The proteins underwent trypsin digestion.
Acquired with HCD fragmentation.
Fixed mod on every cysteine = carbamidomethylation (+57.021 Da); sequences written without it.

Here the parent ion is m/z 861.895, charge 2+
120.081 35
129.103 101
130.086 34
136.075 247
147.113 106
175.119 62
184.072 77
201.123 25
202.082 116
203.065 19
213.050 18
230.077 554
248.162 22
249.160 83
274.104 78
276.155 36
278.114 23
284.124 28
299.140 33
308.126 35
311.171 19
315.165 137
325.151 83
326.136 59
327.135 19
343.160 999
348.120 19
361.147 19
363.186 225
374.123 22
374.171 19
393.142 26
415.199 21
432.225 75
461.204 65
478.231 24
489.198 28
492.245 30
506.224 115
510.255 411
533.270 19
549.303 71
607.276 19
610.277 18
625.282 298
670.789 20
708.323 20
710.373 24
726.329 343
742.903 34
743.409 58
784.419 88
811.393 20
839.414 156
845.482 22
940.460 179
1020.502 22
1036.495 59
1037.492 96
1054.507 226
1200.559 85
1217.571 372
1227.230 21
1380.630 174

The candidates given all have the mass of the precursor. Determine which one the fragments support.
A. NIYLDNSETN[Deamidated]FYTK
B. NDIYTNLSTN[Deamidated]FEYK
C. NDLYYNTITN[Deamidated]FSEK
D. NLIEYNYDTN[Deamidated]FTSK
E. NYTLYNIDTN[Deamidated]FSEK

C fits best. Count of matched b and y ions: 2 for A, 7 for B, 14 for C, 1 for D and 8 for E.

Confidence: very strong
Annotation: 343.160 = b3, 230.077 = b2, 510.255 = y4, 1217.571 = y10, 726.329 = y6, 625.282 = y5, 136.075 = immonium Y, 1054.507 = y9, 363.186 = y3, 940.460 = y8, 1380.630 = y11, 839.414 = y7, 315.165 = a3, 202.082 = a2, 506.224 = b4, 147.113 = y1, 129.103 = y1-H2O, 325.151 = b3-H2O, 326.136 = b3-NH3, 1036.495 = y9-H2O, 276.155 = y2, 120.081 = immonium F, 130.086 = y1-NH3, 299.140 = int. YY-CO, 492.245 = y4-H2O, 489.198 = b4-NH3, 478.231 = a4, 278.114 = int. YN, 708.323 = y6-H2O, 327.135 = int. YY, 607.276 = y5-H2O, 213.050 = b2-NH3